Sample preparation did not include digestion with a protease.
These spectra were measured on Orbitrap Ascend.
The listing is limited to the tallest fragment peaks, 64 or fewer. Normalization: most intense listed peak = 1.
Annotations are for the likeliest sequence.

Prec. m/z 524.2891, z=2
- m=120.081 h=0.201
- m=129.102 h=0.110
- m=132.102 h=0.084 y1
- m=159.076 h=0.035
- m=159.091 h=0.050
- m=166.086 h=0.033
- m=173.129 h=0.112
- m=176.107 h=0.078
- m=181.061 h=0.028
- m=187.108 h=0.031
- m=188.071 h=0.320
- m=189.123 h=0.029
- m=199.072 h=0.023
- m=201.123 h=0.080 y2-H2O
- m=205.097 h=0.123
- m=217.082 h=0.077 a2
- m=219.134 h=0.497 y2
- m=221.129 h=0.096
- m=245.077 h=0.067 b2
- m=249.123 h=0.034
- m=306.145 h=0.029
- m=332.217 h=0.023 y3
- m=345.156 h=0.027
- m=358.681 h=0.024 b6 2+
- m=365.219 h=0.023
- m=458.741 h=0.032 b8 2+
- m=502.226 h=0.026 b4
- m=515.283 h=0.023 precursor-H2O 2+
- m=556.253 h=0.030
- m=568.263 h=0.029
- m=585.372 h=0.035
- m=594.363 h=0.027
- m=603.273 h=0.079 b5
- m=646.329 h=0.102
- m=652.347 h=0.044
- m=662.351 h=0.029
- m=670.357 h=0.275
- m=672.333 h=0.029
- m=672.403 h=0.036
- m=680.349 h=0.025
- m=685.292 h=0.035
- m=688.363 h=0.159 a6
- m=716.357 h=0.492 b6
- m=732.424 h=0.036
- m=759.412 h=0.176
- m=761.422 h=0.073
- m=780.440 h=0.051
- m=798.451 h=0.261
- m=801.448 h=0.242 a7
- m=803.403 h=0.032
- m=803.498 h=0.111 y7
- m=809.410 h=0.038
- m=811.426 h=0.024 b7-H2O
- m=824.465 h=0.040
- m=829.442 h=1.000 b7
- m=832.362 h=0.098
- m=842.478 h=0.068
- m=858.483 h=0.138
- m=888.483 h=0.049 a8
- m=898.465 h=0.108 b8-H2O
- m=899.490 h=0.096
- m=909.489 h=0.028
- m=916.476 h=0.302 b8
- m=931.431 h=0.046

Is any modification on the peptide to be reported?
No, none.

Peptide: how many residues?
9 amino acid residues.

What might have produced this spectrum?
#1 DETRTIISL [almost certain]

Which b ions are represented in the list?
b2, b4, b5, b6, b7 and b8.